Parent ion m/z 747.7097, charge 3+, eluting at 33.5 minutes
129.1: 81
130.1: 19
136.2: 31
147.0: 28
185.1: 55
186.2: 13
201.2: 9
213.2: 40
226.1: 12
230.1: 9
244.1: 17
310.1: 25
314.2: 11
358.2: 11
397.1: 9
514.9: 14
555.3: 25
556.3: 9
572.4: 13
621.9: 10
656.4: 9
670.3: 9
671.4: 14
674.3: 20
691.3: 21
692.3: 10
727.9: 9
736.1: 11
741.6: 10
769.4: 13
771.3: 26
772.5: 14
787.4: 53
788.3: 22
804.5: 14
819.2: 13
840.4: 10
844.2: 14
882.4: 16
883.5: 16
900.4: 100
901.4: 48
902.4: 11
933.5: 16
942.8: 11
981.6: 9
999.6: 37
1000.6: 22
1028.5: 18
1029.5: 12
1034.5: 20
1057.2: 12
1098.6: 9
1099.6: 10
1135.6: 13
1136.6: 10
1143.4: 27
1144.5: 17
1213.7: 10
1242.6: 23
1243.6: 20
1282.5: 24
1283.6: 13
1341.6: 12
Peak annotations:
900.4  b9 or y7
129.1  y1-18
787.4  b8
999.6  b10
136.2  Imm-Y
147.0  y1
1143.4  y9
771.3  y6
310.1  y2
555.3  y4
1242.6  y10
788.3  b8+i
1000.6  b10+i
1243.6  y10+i
674.3  b7
1028.5  y8 or y18^2
1144.5  y9+i
882.4  b9-18 or y7-18
671.4  y11^2 or b13^2
844.2  b16^2
772.5  y6+i
514.9  y8^2
572.4  y9^2
769.4  b8-18
1341.6  y11
1057.2  y19^2
226.1  b3-17
942.8  y16^2
736.1  b14^2
358.2  b4
1213.7  b12
621.9  y10^2
727.9  y12^2
1098.6  b11
556.3  y4+i
670.3  y5
Suggested sequence: KGGDQTSLLVVDKETDNMYK
Match confidence: 0.99
Modified residues: none | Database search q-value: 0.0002 | Protein: Na(+)/H(+) exchange regulatory cofactor NHE-RF3 (PDZK1, A0A4X1SL02) | Protein positions: 326-345 | Organism: Sus scrofa | Measured neutral mass: 2240.107 Da | Residues whose order the peaks leave open: G2-D4, Q5-S7, K13-E14, N17-M18

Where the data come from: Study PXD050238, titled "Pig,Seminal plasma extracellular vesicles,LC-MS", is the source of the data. The biological source of the sample is Sus scrofa domesticus. The sample: strain: Yorkshire; material: seminal plasma extracellular vesicles; extract: ultracentrifugation-isolated vesicles, urea lysis, FASP trypsin digest. The sample was digested using trypsin. These are HCD spectra acquired on Orbitrap Fusion. The fragment scans are low resolution (about ±0.5 m/z).